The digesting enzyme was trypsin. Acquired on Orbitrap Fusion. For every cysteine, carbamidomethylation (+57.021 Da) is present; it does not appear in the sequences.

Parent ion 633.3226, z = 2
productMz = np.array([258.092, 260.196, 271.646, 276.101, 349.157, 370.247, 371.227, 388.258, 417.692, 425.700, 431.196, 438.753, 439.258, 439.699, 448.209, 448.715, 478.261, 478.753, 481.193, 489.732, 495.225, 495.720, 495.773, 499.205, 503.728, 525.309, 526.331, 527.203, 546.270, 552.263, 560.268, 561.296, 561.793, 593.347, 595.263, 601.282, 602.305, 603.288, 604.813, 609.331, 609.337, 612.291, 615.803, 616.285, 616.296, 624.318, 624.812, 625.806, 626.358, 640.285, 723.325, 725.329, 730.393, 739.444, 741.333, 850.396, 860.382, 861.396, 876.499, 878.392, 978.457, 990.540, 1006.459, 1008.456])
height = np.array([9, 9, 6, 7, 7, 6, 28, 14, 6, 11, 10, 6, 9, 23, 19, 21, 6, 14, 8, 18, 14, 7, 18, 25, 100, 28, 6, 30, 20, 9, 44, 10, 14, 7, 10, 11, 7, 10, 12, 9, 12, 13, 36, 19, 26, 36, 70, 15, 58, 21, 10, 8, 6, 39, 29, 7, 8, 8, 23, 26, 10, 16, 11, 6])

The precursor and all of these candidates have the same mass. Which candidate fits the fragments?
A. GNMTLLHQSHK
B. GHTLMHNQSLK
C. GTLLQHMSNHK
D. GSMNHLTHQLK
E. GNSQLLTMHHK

D, which is GSMNHLTHQLK. b and y ions with a match: 2 for A, 5 for B, 3 for C, 20 for D and 3 for E.

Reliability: 0.99
Marked peaks:
mz,ion
260.196,y2
388.258,y3
525.309,y4
626.358,y5
739.444,y6
876.499,y7
438.753,y7^2
990.540,y8
495.773,y8^2
561.296,y9^2
604.813,y10^2
276.101,b3
527.203,b5
640.285,b6
741.333,b7
878.392,b8
439.699,b8^2
1006.459,b9
503.728,b9^2
560.268,b10^2
371.227,y3-17
609.337,y5-17
258.092,b3-18
723.325,b7-18
860.382,b8-18
499.205,a5
612.291,a6
850.396,a8
978.457,a9
624.318,precursor-18^2
624.812,precursor-17^2